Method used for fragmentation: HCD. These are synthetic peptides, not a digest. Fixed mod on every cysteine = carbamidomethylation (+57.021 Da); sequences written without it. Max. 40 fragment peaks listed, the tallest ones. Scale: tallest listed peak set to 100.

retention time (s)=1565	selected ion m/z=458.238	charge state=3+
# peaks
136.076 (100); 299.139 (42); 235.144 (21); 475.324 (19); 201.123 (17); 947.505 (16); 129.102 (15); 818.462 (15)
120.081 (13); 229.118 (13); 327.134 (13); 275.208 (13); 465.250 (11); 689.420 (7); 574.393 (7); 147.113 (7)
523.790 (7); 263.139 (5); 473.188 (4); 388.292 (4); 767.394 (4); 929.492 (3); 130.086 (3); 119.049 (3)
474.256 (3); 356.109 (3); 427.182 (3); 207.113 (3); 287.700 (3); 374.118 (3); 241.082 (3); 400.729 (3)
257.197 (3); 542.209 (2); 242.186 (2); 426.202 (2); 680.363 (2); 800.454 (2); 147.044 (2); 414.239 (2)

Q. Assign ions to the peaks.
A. y1-H2O+ (129.102); y1-NH3+ (130.086); Imm-Y (136.076); y1+ (147.113); internal SI (201.123); internal VE (229.118); internal YV-CO (235.144); internal IK (242.186); y2-H2O+ (257.197); internal YV (263.139); y2+ (275.208); y5++ (287.700); a2+ (299.139); b2+ (327.134); internal EED-H2O (356.109); internal EED (374.118); y3+ (388.292); y7-H2O++ (400.729); b3+ (426.202); y8-H2O++ (465.250); internal VEED (473.188); y8++ (474.256); y4+ (475.324); y9++ (523.790); y5+ (574.393); y6+ (689.420); y7-H2O+ (800.454); y7+ (818.462); y8-H2O+ (929.492); y8+ (947.505)

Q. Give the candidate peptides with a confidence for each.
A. YYVEEDVSIKK, 99%

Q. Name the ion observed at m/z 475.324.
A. Peak m/z 475.324 -> y4+: the last 4 residues (SIKK), charge 1+.

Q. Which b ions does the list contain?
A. b2 and b3.

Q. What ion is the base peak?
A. That's Imm-Y at m/z 136.076, in other words the immonium ion of tyrosine.